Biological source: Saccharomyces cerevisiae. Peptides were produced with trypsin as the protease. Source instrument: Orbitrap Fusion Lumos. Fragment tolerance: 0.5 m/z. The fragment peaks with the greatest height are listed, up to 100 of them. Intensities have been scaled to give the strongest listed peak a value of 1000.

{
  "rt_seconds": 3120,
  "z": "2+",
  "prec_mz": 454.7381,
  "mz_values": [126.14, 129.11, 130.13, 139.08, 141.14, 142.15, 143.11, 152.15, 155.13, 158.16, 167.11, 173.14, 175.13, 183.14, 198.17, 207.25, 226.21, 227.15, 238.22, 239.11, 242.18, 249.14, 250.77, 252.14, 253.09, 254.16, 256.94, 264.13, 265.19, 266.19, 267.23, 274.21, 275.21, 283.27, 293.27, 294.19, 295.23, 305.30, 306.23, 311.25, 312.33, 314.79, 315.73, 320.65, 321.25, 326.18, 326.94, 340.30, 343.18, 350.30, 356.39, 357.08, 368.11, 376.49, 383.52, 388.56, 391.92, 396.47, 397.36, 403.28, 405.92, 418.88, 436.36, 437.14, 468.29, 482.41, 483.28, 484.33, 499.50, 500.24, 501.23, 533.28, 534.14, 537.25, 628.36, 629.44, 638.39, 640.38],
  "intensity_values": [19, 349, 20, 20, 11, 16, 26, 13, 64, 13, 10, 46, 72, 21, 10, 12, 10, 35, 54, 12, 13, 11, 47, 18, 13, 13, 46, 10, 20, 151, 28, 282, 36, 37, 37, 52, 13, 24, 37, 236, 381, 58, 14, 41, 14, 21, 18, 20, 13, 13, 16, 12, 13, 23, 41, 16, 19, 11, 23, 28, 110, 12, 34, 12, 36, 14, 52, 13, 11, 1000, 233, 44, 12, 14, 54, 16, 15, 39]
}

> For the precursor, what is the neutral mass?
907.462 Da, which is the difference m/z − 1.00728 multiplied by 2.

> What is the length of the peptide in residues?
A total of 7 residues.

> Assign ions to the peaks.
175.13 y1, 274.21 y2, 403.28 y3, 500.24 y4, 628.36 y5, 483.28 y4-NH3, 183.14 b2-H3PO4, 311.25 b3-H3PO4, 405.92 parent-H3PO4++, 484.33 y4-NH3 isotope, 501.23 y4 isotope, 629.44 y5 isotope

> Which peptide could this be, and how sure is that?
* S[Phospho]LKPEVR | very high